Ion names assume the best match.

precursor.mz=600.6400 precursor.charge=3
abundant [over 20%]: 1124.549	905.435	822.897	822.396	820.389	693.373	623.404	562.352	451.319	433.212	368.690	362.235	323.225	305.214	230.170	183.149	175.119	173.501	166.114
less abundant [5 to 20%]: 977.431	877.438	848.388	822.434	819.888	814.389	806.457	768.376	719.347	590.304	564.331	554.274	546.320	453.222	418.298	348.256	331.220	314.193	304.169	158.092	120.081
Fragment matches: y1 +R = 175.119, y2 +R = 331.220, y2^2 = 166.114, y4^2 +FE = 304.169, y5^2 +E = 368.690, y6^2 +E = 433.212, y8^2 +LE = 554.274, b1 +(tmtpro)-G = 362.235, b3 +TT = 564.331, b4 +E = 693.373, b5 +L = 806.457, y1-NH3 = 158.092, y2-NH3 = 314.193, y4-NH3 = 590.304, y5-NH3 = 719.347, y6-NH3 = 848.388, y7-NH3 = 977.431, b3-H2O = 546.320, imm(F) = 120.081, intact tag = 305.214
Interpretation: (tmtpro)-GTTELEEEFERR 99%
Modified residues: a TMTpro tag on the N-terminus
Theoretical neutral mass: 1798.9022 Da
Precursor mass error: -2.2 ppm
From protein: Apoptosis-associated tyrosine kinase (Aatk, A0ABK0M0C0)
Position in protein: 412-423
Precursor neutral mass: 1798.898 Da

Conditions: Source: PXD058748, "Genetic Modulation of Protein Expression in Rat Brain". The sample analysed here came from Rattus norvegicus. Experimental condition: material: whole brain. The digestion used trypsin. Setup: Orbitrap Fusion, HCD.